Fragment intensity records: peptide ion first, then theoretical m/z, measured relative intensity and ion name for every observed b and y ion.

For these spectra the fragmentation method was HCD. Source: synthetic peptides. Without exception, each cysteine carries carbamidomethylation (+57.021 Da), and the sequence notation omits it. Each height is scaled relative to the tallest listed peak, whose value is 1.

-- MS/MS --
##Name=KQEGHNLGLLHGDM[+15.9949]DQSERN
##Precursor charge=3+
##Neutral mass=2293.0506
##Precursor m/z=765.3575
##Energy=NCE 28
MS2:
257.16:0.14 [b2]|432.72:0.29 [b8^2]|489.26:0.43 [b9^2]|545.80:0.29 [b10^2]|580.28:0.29 [b5]
602.74:1.00 [y10^2]|614.33:0.71 [b11^2]|633.30:0.43 [y5]|642.84:0.14 [b12^2]|659.28:0.14 [y11^2]
700.36:0.29 [b13^2]|748.32:0.29 [y6]|800.87:0.14 [y14^2]|831.39:0.43 [b15^2]|857.89:0.29 [y15^2]
895.36:0.14 [y7]|954.93:0.43 [y17^2]|977.52:0.29 [b9]|1019.46:0.43 [y18^2]|1067.41:0.86 [y9]
1083.49:0.29 [y19^2]|1090.60:0.57 [b10]|1204.46:0.14 [y10]

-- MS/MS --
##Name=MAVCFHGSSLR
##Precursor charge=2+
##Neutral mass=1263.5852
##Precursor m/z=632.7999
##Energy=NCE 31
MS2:
175.12:0.17 [y1]|203.08:0.84 [b2]|288.20:0.03 [y2]|302.15:0.33 [b3]|328.68:0.22 [y6^2]
375.24:0.06 [y3]|402.21:0.14 [y7^2]|462.18:0.10 [b4]|462.27:0.13 [y4]|482.23:0.78 [y8^2]
519.29:0.89 [y5]|531.76:0.94 [y9^2]|567.28:0.48 [y10^2]|609.25:0.04 [b5]|656.35:1.00 [y6]
746.31:0.10 [b6]|803.42:0.76 [y7]|890.36:0.02 [b8]|963.45:1.00 [y8]|977.40:0.02 [b9]
1062.51:0.32 [y9]|1090.48:0.02 [b10]|1133.55:0.11 [y10]

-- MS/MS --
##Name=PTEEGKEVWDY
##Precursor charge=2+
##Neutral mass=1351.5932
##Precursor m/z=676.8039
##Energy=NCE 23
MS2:
182.08:0.08 [y1]|199.11:0.20 [b2]|297.11:0.24 [y2]|328.15:0.07 [b3]|435.71:0.01 [b8^2]
457.19:0.12 [b4]|483.19:0.15 [y3]|514.21:0.01 [b5]|528.75:0.21 [b9^2]|582.26:0.02 [y4]
586.27:1.00 [b10^2]|628.28:0.02 [y10^2]|642.31:0.06 [b6]|711.30:0.03 [y5]|771.35:0.05 [b7]
839.39:0.01 [y6]|870.42:0.29 [b8]|896.41:0.12 [y7]|1025.46:0.14 [y8]|1056.50:0.24 [b9]
1154.50:0.29 [y9]|1171.53:0.08 [b10]|1255.55:0.16 [y10]

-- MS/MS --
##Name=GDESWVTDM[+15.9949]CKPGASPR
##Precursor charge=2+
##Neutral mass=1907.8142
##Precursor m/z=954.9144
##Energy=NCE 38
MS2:
173.06:0.14 [b2]|175.12:0.05 [y1]|272.17:0.11 [y2]|302.10:0.09 [b3]|359.20:0.12 [y3]
389.13:0.14 [b4]|430.24:0.04 [y4]|487.26:0.03 [y5]|510.24:0.03 [y9^2]|575.21:0.07 [b5]
584.32:1.00 [y6]|618.28:0.04 [y11^2]|712.41:0.14 [y7]|872.44:0.19 [y8]|890.35:0.02 [b8]
1019.48:0.05 [y9]|1235.55:0.12 [y11]|1334.62:0.04 [y12]

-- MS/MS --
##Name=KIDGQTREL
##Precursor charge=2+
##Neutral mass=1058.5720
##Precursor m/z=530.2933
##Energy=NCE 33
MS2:
242.19:0.05 [b2]|357.21:0.05 [b3]|400.22:0.02 [b7^2]|417.25:0.02 [y3]|464.75:0.03 [b8^2]
518.29:0.06 [y4]|646.35:0.03 [y5]|703.37:0.43 [y6]|818.40:1.00 [y7]|931.48:0.48 [y8]

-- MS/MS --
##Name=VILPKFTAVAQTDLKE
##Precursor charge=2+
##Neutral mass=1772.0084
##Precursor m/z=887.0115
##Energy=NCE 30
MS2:
213.16:0.92 [b2]|276.16:0.35 [y2]|326.24:0.09 [b3]|389.24:0.19 [y3]|605.31:0.10 [y5]
675.87:0.10 [y12^2]|698.46:0.09 [b6]|724.39:1.00 [y13^2]|733.37:0.08 [y6]|780.94:0.39 [y14^2]
804.41:0.18 [y7]|903.48:0.09 [y8]|969.61:0.11 [b9]|974.52:0.09 [y9]|1075.56:0.19 [y10]
1222.63:0.27 [y11]|1384.78:0.07 [b13]|1447.78:0.51 [y13]|1497.87:0.07 [b14]

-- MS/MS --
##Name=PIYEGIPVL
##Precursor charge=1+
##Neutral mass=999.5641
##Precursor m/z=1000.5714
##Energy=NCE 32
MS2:
211.14:0.16 [b2]|231.17:0.06 [y2]|328.22:0.35 [y3]|374.21:0.15 [b3]|441.31:0.04 [y4]
503.25:0.16 [b4]|560.27:1.00 [b5]|673.36:0.29 [b6]

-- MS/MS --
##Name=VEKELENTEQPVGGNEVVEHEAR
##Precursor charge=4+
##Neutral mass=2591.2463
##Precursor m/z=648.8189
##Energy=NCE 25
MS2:
229.12:0.05 [b2]|246.16:0.02 [y2]|421.72:0.02 [b7^2]|464.90:0.27 [y13^3]|472.24:0.03 [b8^2]
507.59:0.02 [y14^3]|512.26:0.02 [y4]|536.76:0.08 [b9^2]|570.28:0.02 [y10^2]|598.79:0.18 [y11^2]
599.34:0.03 [b5]|600.79:0.12 [b10^2]|641.30:0.02 [y5]|648.32:0.09 [y12^2]|649.32:0.11 [b11^2]
696.85:1.00 [y13^2]|728.38:0.03 [b6]|740.37:0.02 [y6]|760.88:0.11 [y14^2]|788.72:0.02 [y21^3]
825.40:0.03 [y15^2]|842.43:0.03 [b7]|943.47:0.03 [b8]|1072.52:0.07 [b9]|1196.57:0.02 [y11]
1200.57:0.07 [b10]

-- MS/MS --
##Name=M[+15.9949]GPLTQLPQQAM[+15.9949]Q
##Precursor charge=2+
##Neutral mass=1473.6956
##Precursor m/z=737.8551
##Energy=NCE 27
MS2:
147.08:0.32 [y1]|205.06:0.02 [b2]|294.11:0.39 [y2]|302.12:0.04 [b3]|365.15:0.13 [y3]
415.20:0.08 [b4]|493.21:0.08 [y4]|516.25:0.07 [b5]|621.27:0.02 [y5]|644.31:0.12 [b6]
718.32:1.00 [y6]|757.39:0.48 [b7]|831.40:0.13 [y7]|854.44:0.02 [b8]|959.46:0.02 [y8]
982.50:0.06 [b9]|1060.51:0.03 [y9]|1110.56:0.07 [b10]|1181.60:0.10 [b11]

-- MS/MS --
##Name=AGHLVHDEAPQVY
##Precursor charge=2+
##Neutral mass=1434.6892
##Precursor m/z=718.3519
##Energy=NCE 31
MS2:
182.08:0.13 [y1]|266.12:0.12 [b3]|281.15:0.16 [y2]|365.69:0.03 [b7^2]|379.21:0.10 [b4]
409.21:0.02 [y3]|430.21:0.11 [b8^2]|465.73:0.42 [b9^2]|478.28:0.14 [b5]|506.26:0.18 [y4]
514.25:0.42 [b10^2]|577.30:0.02 [y5]|578.28:0.69 [b11^2]|615.34:0.09 [b6]|627.81:0.15 [b12^2]
730.36:0.11 [b7]|859.41:0.24 [b8]|930.44:1.00 [b9]|958.43:0.01 [y8]|1027.50:0.04 [b10]
1155.55:0.24 [b11]|1170.58:0.02 [y10]|1254.62:0.01 [b12]

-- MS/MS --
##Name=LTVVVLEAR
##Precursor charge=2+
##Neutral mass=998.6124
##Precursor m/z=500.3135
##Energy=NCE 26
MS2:
175.12:0.03 [y1]|215.14:0.38 [b2]|246.16:0.13 [y2]|294.18:0.02 [y5^2]|314.21:0.11 [b3]
343.71:0.02 [y6^2]|375.20:0.15 [y3]|393.25:0.05 [y7^2]|413.28:0.17 [b4]|443.77:0.02 [y8^2]
488.28:0.46 [y4]|512.34:0.05 [b5]|587.35:1.00 [y5]|686.42:1.00 [y6]|785.49:0.89 [y7]
886.54:0.20 [y8]